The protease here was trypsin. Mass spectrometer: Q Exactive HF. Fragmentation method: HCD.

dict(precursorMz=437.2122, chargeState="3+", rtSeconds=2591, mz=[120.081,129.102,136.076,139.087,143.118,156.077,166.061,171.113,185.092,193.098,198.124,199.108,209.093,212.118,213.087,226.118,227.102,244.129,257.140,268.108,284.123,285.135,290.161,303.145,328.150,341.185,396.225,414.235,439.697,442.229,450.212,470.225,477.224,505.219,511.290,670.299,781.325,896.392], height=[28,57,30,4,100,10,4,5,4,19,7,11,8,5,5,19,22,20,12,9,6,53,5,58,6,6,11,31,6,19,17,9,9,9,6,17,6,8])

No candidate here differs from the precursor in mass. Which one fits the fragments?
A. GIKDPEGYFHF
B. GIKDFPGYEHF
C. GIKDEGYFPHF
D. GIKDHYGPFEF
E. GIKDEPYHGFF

A, peptide GIKDPEGYFHF. Matched b and y ion counts: 7 for A, 4 for B, 4 for C, 3 for D and 4 for E.

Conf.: almost certain, 99%
Assigned peaks: 120.08 -> F immonium; 136.08 -> Y immonium; 143.12 -> a2; 171.11 -> b2; 185.09 -> int DP-CO; 199.11 -> b4-NH3^2; 209.09 -> int PE-H2O; 213.09 -> int DP; 227.10 -> int PE; 244.13 -> int KD; 284.12 -> int PEG; 285.14 -> y2-H2O; 303.15 -> y2; 341.19 -> int KDP; 396.23 -> b4-H2O; 414.24 -> b4; 439.70 -> y7-H2O^2; 450.21 -> y3; 470.23 -> int KDPE; 505.22 -> int GYFH; 511.29 -> b5; 670.30 -> y5; 781.33 -> y6-H2O; 896.39 -> y7